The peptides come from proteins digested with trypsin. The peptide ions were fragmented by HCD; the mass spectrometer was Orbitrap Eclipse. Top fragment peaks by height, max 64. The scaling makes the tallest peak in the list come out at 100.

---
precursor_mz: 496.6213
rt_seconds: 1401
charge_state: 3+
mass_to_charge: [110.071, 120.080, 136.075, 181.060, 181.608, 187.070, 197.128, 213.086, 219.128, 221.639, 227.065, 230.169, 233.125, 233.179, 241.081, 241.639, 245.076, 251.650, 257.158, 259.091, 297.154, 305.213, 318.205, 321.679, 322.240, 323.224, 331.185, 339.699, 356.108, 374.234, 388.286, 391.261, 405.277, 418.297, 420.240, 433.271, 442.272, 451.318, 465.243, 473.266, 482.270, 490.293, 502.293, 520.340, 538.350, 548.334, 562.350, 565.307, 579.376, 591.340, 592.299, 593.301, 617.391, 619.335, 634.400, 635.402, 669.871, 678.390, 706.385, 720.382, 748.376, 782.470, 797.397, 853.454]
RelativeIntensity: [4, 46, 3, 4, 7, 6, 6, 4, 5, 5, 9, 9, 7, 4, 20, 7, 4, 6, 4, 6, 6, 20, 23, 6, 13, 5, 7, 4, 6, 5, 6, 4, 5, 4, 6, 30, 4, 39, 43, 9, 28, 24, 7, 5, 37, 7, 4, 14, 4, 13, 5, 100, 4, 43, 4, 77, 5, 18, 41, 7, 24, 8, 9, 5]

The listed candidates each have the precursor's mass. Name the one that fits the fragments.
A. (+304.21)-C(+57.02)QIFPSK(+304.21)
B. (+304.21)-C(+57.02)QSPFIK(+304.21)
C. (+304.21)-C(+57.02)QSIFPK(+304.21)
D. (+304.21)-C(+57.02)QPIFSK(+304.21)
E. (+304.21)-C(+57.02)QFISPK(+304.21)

Option A.

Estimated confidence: 0.99
Fragment annotation: 593.301 = b2; 635.402 = y3; 120.080 = Imm-F; 465.243 = b1; 706.385 = b3; 451.318 = y1; 538.350 = y2; 318.205 = y3 2+; 305.213 = cleaved tag; 678.390 = a3; 565.307 = a2; 782.470 = y4; 853.454 = b4; 520.340 = y2-H2O; 617.391 = y3-H2O